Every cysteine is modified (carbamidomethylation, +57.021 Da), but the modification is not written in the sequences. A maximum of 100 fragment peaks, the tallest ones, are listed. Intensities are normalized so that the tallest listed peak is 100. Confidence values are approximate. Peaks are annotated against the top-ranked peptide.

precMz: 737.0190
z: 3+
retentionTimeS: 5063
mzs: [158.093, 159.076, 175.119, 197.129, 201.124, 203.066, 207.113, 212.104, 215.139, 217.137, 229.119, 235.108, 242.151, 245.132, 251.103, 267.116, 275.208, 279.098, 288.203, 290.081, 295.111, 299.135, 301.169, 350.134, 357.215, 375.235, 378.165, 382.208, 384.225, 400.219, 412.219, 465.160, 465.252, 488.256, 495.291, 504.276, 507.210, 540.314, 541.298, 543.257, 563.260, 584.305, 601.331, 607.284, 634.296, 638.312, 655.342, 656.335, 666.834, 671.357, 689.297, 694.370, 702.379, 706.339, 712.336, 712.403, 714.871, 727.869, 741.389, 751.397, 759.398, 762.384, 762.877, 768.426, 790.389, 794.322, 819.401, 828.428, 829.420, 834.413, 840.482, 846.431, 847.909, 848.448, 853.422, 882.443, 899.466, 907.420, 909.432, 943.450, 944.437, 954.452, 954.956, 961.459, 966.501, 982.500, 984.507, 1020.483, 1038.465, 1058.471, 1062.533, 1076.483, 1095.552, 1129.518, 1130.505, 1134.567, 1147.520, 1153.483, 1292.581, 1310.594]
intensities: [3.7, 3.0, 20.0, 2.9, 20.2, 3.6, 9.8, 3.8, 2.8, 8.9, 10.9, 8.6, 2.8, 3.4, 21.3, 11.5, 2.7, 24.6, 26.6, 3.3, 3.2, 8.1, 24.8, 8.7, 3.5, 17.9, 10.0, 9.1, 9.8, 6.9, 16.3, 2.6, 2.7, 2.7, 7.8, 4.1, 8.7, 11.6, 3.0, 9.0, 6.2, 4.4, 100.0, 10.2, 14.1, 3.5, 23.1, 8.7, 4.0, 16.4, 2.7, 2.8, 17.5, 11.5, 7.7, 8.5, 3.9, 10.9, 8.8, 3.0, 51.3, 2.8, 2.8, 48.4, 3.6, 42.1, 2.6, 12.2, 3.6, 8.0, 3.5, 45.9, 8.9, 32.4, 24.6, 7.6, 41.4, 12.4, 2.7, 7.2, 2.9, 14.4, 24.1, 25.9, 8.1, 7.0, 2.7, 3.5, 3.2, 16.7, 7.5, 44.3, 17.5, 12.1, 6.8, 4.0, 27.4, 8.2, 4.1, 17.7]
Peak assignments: {"175.12": "y1", "288.20": "y2", "375.24": "y3", "504.28": "y4", "601.33": "y5", "301.17": "y5^2", "702.38": "y6", "759.40": "y7", "846.43": "y8", "961.46": "y9", "1076.48": "y10", "1147.52": "y11", "1310.59": "y12", "229.12": "b2", "357.22": "b3", "541.30": "b5", "655.34": "b6", "768.43": "b7", "899.47": "b8", "1062.53": "b9", "158.09": "y1-17", "584.31": "y5-17", "741.39": "y7-18", "828.43": "y8-18", "943.45": "y9-18", "944.44": "y9-17", "1058.47": "y10-18", "1129.52": "y11-18", "1130.51": "y11-17", "1292.58": "y12-18", "638.31": "b6-17", "751.40": "b7-17", "882.44": "b8-17", "201.12": "a2", "159.08": "internal-GT", "203.07": "internal-DS", "207.11": "internal-YA-28", "217.14": "internal-IM-28", "235.11": "internal-YA", "245.13": "internal-IM", "267.12": "internal-MY-28", "295.11": "internal-MY", "299.14": "internal-PSN", "350.13": "internal-YAD", "412.22": "internal-PSNI", "465.16": "internal-YADD", "543.26": "internal-PSNIM"}
Rank 1: DLKPSNIMYADDSGTPESLR
Reliability: 0.99
Mods: none | Chemical formula: C93H149N25O35S | Theoretical neutral mass: 2208.0369 Da | Precursor mass error: -0.8 ppm | Bond coverage: 17 of 19 | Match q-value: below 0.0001 | Order taken from the database: D1-L2, P4-S5

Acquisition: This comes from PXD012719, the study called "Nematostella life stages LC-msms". The sample was prepared from Nematostella vectensis. Digested with trypsin. Which instrument and fragmentation? Q Exactive and HCD.